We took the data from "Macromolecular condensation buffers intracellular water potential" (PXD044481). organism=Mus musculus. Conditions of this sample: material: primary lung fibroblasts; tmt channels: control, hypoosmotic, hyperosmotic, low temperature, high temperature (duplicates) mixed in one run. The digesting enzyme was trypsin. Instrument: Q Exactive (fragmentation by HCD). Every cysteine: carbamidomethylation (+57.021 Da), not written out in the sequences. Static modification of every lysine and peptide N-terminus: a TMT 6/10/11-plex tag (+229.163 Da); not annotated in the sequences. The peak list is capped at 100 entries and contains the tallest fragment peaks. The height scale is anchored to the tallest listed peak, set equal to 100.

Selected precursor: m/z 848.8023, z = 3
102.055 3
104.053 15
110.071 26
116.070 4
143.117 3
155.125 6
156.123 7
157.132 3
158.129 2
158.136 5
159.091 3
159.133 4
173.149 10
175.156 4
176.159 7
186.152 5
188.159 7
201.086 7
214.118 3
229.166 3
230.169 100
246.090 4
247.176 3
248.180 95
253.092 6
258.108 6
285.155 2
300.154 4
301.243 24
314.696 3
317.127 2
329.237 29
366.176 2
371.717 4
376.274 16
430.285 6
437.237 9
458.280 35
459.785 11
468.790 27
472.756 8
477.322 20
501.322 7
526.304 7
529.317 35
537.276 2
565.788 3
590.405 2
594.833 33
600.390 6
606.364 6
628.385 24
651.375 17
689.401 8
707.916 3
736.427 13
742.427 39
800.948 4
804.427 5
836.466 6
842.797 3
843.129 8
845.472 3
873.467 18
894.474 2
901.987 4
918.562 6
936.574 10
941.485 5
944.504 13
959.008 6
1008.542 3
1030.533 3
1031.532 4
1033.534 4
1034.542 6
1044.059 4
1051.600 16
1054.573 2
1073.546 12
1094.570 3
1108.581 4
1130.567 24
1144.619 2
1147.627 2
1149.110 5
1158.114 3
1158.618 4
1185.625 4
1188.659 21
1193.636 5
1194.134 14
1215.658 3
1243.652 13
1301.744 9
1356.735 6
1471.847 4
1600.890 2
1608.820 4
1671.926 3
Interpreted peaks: 873.467 -> y8, 1158.618 -> y10, 901.987 -> y16²⁺, 959.008 -> y17²⁺, 1008.542 -> y18²⁺, 1044.059 -> y19²⁺, 458.280 -> b2, 529.317 -> b3, 628.385 -> b4, 742.427 -> b5, 1671.926 -> b13, 836.466 -> b13²⁺, 300.154 -> y3-H2O, 430.285 -> a2, 501.322 -> a3, 600.390 -> a4, 842.797 -> precursor-H2O³⁺, 843.129 -> precursor-NH3³⁺, 285.155 -> int. AVN, 102.055 -> immonium E, 104.053 -> immonium M, 230.169 -> whole tag
Peptide: LDAVNTLLVM(+15.99)AERLQSNIEAV
ID confidence: 0.55
Lower-ranked matches: another sequence or form, 0.45
Neutral mass: 2543.385 Da